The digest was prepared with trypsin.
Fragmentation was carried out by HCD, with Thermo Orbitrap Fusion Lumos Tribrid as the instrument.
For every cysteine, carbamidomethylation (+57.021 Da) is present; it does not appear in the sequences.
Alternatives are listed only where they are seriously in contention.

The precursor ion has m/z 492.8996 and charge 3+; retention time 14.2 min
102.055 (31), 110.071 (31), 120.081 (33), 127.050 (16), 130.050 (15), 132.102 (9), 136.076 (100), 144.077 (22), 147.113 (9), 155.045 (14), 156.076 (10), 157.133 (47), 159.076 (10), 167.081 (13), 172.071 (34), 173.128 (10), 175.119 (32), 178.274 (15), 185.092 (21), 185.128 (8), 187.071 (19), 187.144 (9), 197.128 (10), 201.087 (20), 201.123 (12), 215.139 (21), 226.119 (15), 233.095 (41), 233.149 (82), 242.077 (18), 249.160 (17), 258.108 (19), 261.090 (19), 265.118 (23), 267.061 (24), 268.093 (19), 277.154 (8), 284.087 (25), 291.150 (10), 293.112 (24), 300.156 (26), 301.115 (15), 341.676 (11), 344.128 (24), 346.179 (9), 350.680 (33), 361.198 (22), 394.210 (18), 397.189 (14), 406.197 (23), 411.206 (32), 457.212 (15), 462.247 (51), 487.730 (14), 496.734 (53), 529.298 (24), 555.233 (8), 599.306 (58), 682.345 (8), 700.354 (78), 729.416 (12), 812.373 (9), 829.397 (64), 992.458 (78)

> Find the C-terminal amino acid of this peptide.
R (arginine).

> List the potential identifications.
NGEAIYETHTWR
Match probability: 0.99

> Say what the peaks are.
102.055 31 Imm-E
110.071 31 Imm-H
120.081 33 ?
127.050 16 ?
130.050 15 ?
132.102 9 ?
136.076 100 Imm-Y
144.077 22 a(2)
147.113 9 ?
155.045 14 b(2)-NH3
156.076 10 ?
157.133 47 int AI-CO
159.076 10 int GE-CO
167.081 13 ?
172.071 34 b(2)
173.128 10 ?
175.119 32 y(1)
178.274 15 ?
185.092 21 ?
185.128 8 int AI
187.071 19 int GE
187.144 9 ?
197.128 10 ?
201.087 20 int EA
201.123 12 ?
215.139 21 ?
226.119 15 ?
233.095 41 ?
233.149 82 ?
242.077 18 ?
249.160 17 int IY-CO
258.108 19 int GEA
261.090 19 ?
265.118 23 int YE-CO
267.061 24 ?
268.093 19 ?
277.154 8 int IY
284.087 25 b(3)-NH3
291.150 10 y(4)-H2O++
293.112 24 int YE
300.156 26 y(4)++
301.115 15 b(3)
341.676 11 y(5)-H2O++
344.128 24 ?
346.179 9 ?
350.680 33 y(5)++
361.198 22 y(2)
394.210 18 ?
397.189 14 ?
406.197 23 y(6)-H2O++
411.206 32 ?
457.212 15 ?
462.247 51 y(3)
487.730 14 y(7)-H2O++
496.734 53 y(7)++
529.298 24 ?
555.233 8 ?
599.306 58 y(4)
682.345 8 y(5)-H2O
700.354 78 y(5)
729.416 12 ?
812.373 9 y(6)-NH3
829.397 64 y(6)
992.458 78 y(7)

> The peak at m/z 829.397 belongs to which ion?
m/z 829.397 is assigned as y(6), that is, the last 6 residues (ETHTWR), charge 1+.